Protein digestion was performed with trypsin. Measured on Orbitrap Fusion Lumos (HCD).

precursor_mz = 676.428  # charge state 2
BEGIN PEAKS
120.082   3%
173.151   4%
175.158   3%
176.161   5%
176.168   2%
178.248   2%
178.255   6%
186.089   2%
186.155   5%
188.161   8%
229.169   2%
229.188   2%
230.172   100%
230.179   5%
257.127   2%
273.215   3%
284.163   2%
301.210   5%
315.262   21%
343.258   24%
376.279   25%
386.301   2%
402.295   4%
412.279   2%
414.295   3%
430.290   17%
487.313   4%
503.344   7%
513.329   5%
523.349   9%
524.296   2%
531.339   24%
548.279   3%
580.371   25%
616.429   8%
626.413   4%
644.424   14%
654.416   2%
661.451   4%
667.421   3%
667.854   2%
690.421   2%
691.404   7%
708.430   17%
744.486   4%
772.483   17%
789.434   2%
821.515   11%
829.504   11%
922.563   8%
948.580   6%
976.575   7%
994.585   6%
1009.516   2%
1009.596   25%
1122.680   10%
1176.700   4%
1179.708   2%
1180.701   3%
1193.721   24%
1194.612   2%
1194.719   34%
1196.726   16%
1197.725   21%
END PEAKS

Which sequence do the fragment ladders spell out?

The precursor's neutral mass is 1350.841 Da, given m/z 676.428 and charge 2+.

y ladder from the C-terminus, baseline water + proton = 19.018:
y1 376.279: +357.261 = K(+229.16)
y2 523.349: +147.070 = F
y3 580.371: +57.022 = G
y4 708.430: +128.059 = Q
y5 821.515: +113.085 = L/I
y6 922.563: +101.048 = T
From the final y ion to the full peptide (MH+): 429.29 = a gap that fits L/I + S, or T + V, after taking off the terminal +229.16 (order open)

Series: b; read from: N-terminus; start: a proton (1.007):
b2 430.290: +429.283 = a gap that fits L/I + S, or T + V, after taking off the terminal +229.16 (order open)
b3 531.339: +101.049 = T
b4 644.424: +113.085 = L/I
b5 772.483: +128.059 = Q
b6 829.504: +57.021 = G
b7 976.575: +147.071 = F
The whole peptide (MH+ - H2O) lies 357.26 above the last b ion, matching K(+229.16)

Result: <gap 429.283>TLQGFK[TMT6plex], incomplete where a mass is shown. I and L are not distinguished.

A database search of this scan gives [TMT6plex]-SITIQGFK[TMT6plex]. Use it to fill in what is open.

[TMT6plex]-SI accounts for the 429.283 gap (calc. 429.279).
Total: 1350.828 Da calculated, 1350.841 Da from the precursor.

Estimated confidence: 0.90
Alternatives: [TMT6plex]-ISTIQGFK[TMT6plex], 0.10
Ions assigned under the best match: 120.08 [imm. F], 230.17 [tag ion], 376.28 [y1], 402.30 [a2], 412.28 [b2-H2O], 430.29 [b2], 503.34 [a3], 513.33 [b3-H2O], 523.35 [y2], 531.34 [b3], 580.37 [y3], 616.43 [a4], 626.41 [b4-H2O], 644.42 [b4], 667.42 [parent-H2O²⁺], 690.42 [y4-H2O], 691.40 [y4-NH3], 708.43 [y4], 744.49 [a5], 772.48 [b5], 821.52 [y5], 829.50 [b6], 922.56 [y6], 948.58 [a7], 976.58 [b7]